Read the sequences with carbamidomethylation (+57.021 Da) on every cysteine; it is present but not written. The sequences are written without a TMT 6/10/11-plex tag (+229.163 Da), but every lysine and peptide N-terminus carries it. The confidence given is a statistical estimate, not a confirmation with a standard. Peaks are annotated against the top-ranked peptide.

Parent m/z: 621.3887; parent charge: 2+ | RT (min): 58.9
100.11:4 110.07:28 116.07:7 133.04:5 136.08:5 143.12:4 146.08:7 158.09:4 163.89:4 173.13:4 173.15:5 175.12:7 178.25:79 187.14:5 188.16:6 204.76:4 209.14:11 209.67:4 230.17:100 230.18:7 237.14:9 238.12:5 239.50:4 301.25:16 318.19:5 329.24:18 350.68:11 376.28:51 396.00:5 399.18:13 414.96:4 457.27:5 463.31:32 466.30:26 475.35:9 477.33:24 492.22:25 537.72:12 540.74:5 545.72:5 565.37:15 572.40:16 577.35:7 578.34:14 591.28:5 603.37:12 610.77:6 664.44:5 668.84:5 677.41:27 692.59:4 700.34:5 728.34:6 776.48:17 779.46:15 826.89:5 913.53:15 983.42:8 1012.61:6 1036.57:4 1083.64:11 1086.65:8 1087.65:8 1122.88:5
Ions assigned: y1 at 376.28, y2 at 463.31, y3 at 578.34, y4 at 677.41, y5 at 776.48, y6 at 913.53, y6++ at 457.27, b1 at 329.24, b2 at 466.30, b3 at 565.37, b4 at 664.44, b5 at 779.46, a1 at 301.25, H immonium at 110.07, cleaved tag at 230.17
Best hit: VHVVDSK 99%
Mods: only the fixed ones
Molecular formula: C50[13C]8H98N12[15N]2O15
Mass error: +6.7 ppm
Matched intensity: 47%
Organism: Desulfitobacterium hafniense

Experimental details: The material is from Desulfitobacterium hafniense DCB-2. Experimental condition: strain: DCB-2; material: cells; extract: OFF-Gel peptide fraction; fraction: 09. Peptides were generated by digestion with trypsin. The instrument was Orbitrap Fusion Lumos, and the fragmentation method was HCD.